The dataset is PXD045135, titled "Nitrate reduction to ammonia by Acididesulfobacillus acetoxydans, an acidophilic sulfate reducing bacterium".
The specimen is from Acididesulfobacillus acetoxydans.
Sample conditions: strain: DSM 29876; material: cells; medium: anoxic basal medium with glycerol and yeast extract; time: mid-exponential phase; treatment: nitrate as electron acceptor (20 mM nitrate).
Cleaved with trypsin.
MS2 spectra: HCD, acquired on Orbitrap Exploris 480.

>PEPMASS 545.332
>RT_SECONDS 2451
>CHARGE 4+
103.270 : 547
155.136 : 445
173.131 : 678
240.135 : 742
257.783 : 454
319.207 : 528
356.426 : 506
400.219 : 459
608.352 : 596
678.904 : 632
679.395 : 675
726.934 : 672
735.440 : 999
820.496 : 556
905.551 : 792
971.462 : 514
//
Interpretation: LSPAAVGLLAAFGLDRVPVRR
ID confidence: 60%
Other possibilities: something else 40%
Observed mass: 2177.299 Da
Peak assignments:
735.44 → y13 2+
905.55 → y17 2+
240.14 → internal PAA
173.13 → a2
726.93 → y13-NH3 2+
678.90 → y12 2+
820.50 → y15 2+